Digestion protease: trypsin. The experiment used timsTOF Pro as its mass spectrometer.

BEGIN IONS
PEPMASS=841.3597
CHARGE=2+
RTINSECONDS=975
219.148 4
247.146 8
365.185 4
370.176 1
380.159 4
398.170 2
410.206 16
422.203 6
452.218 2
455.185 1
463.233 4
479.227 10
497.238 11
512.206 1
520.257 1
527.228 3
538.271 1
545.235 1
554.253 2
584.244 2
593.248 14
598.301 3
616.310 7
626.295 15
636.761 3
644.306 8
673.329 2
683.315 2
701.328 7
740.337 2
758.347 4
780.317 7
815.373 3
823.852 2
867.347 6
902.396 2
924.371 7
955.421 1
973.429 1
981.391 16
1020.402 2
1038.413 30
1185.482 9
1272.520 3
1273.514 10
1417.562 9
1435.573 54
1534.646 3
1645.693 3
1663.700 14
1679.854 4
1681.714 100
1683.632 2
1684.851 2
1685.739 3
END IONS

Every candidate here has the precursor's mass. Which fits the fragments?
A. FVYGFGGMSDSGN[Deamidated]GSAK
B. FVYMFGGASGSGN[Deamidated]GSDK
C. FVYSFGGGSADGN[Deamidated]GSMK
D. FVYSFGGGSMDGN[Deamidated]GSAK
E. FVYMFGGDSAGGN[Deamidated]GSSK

The answer is C. Series b and y, matched ions: 6 for A, 6 for B, 21 for C, 19 for D and 6 for E.

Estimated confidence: very likely, 95%
Peak assignments: precursor (1681.714) | y15 (1435.573) | y12 (1038.413) | b3 (410.206) | y11 (981.391) | b5-H2O (626.295) | y13^2+ (593.248) | b4 (497.238) | b4-H2O (479.227) | y13 (1185.482) | y15-H2O (1417.562) | b2 (247.146) | b5 (644.306) | a5 (616.310) | y8 (780.317) | y10 (924.371) | b6 (701.328) | y9 (867.347) | y4 (422.203) | b7 (758.347) | y3 (365.185) | a2 (219.148) | internal-YSF-H2O (380.159) | y14^2+ (636.761) | b8 (815.373) | y16 (1534.646) | y14 (1272.520) | y12-H2O (1020.402) | b6-H2O (683.315) | b7-H2O (740.337) | a6 (673.329) | internal-YSF (398.170) | b9 (902.396) | y13-H2O^2+ (584.244) | b10-H2O (955.421)